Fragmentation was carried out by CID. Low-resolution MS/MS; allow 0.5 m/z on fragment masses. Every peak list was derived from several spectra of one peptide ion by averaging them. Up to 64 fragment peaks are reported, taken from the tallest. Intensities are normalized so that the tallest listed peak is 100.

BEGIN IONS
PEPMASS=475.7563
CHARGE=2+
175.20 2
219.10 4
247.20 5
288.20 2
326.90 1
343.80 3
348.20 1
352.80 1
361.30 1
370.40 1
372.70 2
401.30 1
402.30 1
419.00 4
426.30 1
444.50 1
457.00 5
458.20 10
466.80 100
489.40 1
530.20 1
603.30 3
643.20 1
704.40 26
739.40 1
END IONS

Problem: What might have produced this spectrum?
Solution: VFTNSNIR
How sure: 0.99
Alternative assignments: -

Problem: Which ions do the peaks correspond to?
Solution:
y(1): 175.20
y(2): 288.20
y(3): 402.30
y(5): 603.30
y(6): 704.40
b(2): 247.20
y(6)-H2O++: 343.80
a(2): 219.10
precursor-H2O++: 466.80

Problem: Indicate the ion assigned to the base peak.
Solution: At m/z 466.80: precursor-H2O++, corresponding to the whole peptide after loss of water.

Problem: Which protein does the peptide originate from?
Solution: Alpha-2-macroglobulin (A2m, P06238), residues 682 to 689.